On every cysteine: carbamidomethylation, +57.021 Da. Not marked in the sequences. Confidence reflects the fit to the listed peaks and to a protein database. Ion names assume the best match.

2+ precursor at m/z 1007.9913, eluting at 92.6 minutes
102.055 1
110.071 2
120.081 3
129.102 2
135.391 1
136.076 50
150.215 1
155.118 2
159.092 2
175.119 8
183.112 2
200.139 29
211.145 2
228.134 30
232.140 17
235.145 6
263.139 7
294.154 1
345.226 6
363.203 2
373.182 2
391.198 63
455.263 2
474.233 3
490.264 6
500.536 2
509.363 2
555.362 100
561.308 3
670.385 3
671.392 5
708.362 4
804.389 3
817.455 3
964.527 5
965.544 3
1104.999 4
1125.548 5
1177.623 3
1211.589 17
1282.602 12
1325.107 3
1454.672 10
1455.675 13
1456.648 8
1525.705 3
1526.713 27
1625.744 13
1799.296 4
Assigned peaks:
175.119 y(1)
232.140 y(2)
345.226 y(3)
555.362 y(5)
670.385 y(6)
817.455 y(7)
964.527 y(8)
1211.589 y(10)
1454.672 y(13)
1525.705 y(14)
228.134 b(2)
391.198 b(3)
490.264 b(4)
561.308 b(5)
804.389 b(8)
200.139 a(2)
363.203 a(3)
211.145 int PL
235.145 int YV-CO
263.139 int YV
120.081 imm(F)
136.076 imm(Y)
1455.675 y(13) 13C
Best match: NLYVAGDASCFFDPLLGR - very high
Calculated monoisotopic mass: 2013.9618 Da | Observed mass: 2013.968 Da | Order taken from the database: N1-L2, G6-A8, S9-C10, P14-L15

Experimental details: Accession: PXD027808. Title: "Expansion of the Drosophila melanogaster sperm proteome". Sample organism: Drosophila melanogaster. Experimental condition: strain: w1118; material: sperm from seminal vesicles; time: 7 days old; medium: cornmeal medium. The protease used was trypsin. Mass spectrometer used: Q Exactive.